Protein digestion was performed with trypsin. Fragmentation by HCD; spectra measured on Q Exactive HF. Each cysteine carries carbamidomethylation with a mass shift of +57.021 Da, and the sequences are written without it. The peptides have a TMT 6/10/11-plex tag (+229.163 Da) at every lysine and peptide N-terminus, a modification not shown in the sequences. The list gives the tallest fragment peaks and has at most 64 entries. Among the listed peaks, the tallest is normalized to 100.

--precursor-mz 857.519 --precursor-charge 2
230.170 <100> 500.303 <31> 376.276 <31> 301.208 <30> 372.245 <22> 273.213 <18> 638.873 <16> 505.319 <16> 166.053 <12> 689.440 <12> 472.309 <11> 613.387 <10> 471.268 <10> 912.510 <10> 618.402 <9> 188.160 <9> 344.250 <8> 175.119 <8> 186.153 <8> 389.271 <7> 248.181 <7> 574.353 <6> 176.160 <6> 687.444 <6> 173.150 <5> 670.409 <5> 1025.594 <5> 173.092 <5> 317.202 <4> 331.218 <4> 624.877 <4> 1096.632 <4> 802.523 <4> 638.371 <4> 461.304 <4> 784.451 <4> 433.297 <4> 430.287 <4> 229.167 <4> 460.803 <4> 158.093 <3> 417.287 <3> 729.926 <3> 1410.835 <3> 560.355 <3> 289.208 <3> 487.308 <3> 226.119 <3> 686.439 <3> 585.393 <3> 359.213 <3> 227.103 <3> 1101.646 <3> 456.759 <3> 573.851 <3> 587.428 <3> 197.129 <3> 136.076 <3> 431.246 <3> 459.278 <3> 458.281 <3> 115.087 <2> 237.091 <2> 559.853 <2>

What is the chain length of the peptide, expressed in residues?
12 residues long.

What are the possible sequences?
AAQLGNQLAIEK (prob. 99%)

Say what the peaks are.
230.170 → whole tag
273.213 → a1+
301.208 → b1+
344.250 → a2+
372.245 → b2+
376.276 → y1+
472.309 → a3+
487.308 → y2-H2O+
500.303 → b3+
505.319 → y2+
585.393 → a4+
613.387 → b4+
618.402 → y3+
670.409 → b5+
689.440 → y4+
784.451 → b6+
802.523 → y5+
912.510 → b7+
1025.594 → b8+
1096.632 → b9+
1101.646 → y8+

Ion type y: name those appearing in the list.
y1, y2, y3, y4, y5 and y8.